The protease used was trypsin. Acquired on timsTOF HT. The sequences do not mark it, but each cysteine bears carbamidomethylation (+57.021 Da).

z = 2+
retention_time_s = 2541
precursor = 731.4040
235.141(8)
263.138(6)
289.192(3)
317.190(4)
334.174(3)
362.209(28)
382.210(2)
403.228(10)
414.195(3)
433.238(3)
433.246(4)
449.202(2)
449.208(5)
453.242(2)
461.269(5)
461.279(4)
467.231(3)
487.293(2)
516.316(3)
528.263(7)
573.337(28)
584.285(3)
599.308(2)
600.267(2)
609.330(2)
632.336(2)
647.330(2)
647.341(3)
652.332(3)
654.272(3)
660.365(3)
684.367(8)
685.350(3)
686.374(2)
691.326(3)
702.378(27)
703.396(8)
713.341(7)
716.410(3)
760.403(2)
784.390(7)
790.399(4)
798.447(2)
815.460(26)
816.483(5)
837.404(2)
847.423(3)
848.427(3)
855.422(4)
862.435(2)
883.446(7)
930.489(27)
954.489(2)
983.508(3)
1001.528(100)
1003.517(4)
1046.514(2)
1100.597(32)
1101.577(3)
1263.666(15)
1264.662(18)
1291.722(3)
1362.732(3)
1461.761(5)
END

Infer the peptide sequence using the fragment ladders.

Precursor m/z = 731.4040, charge = 2+, neutral mass = 1460.793 Da.

y ladder, read from the C-terminal end, beginning with water plus a proton (19.018):
y ion 289.192: +270.174 = unidentified residues
y ion 403.228: +114.036 = N
y ion 516.316: +113.088 = L/I
y ion 573.337: +57.021 = G
y ion 702.378: +129.041 = E
y ion 815.460: +113.082 = L/I
y ion 930.489: +115.029 = D
y ion 1001.528: +71.039 = A
y ion 1100.597: +99.069 = V
y ion 1263.666: +163.069 = Y
y ion 1362.732: +99.066 = V
Subtracting the last y ion from MH+: 99.07 = V

b ions, from the N-terminus, starting at a proton (1.007):
b ion 362.209: +361.202 = unidentified residues
b ion 461.279: +99.070 = V
b ion 647.341: +186.062 = possibly W, or A + D, or E + G

Sequence with mass gaps: VVYVADLEGLN[gap 270.174]. L stands for leucine or isoleucine, which have the same mass.

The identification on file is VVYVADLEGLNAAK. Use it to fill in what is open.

270.174: AAK, 270.169 by calculation
Peptide mass: 1460.787 Da (calculated).

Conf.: 0.99
Peak assignments: 263.138: int(VY), 289.192: y3, 334.174: int(YVA), 362.209: b3, 403.228: y4, 433.246: int(VYVA), 449.202: int(YVAD), 461.279: b4, 516.316: y5, 573.337: y6, 632.336: y12^2, 647.341: b6, 684.367: y7-18, 685.350: y7-17, 702.378: y7, 798.447: y8-17, 815.460: y8, 930.489: y9, 983.508: y10-18, 1001.528: y10, 1100.597: y11, 1263.666: y12, 1264.662: y12 iso1, 1362.732: y13